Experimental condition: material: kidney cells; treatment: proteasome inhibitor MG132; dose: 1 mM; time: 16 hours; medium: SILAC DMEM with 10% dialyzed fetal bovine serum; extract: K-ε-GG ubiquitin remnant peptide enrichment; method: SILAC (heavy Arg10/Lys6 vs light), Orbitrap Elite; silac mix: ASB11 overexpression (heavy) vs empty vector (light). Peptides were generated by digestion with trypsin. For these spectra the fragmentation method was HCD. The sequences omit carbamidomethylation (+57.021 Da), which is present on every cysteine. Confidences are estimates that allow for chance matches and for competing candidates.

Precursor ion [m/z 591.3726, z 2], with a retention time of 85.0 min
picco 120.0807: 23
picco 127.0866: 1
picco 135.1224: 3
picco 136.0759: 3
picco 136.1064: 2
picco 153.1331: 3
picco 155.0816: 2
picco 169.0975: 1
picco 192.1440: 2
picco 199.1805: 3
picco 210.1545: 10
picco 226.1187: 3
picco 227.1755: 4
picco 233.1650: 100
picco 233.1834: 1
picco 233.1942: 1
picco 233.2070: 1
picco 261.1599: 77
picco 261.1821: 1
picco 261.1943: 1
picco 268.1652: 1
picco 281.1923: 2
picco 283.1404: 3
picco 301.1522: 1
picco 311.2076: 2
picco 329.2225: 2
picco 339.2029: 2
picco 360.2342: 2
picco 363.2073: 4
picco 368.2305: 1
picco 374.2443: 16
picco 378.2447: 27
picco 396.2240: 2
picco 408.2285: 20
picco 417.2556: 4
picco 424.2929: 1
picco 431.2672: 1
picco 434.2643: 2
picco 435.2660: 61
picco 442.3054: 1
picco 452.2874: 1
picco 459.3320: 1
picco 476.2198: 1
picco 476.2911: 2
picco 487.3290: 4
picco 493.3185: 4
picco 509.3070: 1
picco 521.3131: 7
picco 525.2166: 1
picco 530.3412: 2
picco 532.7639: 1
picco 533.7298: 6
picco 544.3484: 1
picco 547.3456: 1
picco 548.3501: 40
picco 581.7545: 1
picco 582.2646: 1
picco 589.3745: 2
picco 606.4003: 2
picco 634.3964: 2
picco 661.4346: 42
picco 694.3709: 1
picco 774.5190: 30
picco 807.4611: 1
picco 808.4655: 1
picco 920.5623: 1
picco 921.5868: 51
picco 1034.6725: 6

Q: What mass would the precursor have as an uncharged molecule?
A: (m/z − 1.00728) × 2 = 1180.731 Da.

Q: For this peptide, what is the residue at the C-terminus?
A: K, lysine.

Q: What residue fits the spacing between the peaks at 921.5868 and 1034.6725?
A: The two peaks differ by 113.0857; this matches leucine or isoleucine (L/I), residue mass 113.0841.

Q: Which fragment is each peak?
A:
y_1 +K[+6.0201]	153.1331
y_2 +G	210.1545
y_3 +A	281.1923
y_4 +P	378.2447
y_5 +G	435.2660
y_6 +L	548.3501
y_7 +L	661.4346
y_8 +L	774.5190
y_9 +F	921.5868
y_10 +L	1034.6725
b_2 +FL	261.1599
b_3 +F	408.2285
b_4 +L	521.3131
b_5 +L	634.3964
y_1-18	135.1224
y_1-17	136.1064
y_2-18	192.1440
y_4-18	360.2342
a_2	233.1650
a_4	493.3185
a_5	606.4003
int. GP-28	127.0866
int. GP	155.0816
int. PA	169.0975
int. LL-28	199.1805
int. GPA	226.1187
int. LL	227.1755
int. LGP	268.1652
int. GPAG	283.1404
int. LGPA	339.2029
int. LFL	374.2443
int. LFLL	487.3290
immonium F	120.0807

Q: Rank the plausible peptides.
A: {"FLFLLLGPAGK[+6.0201]": "99%"}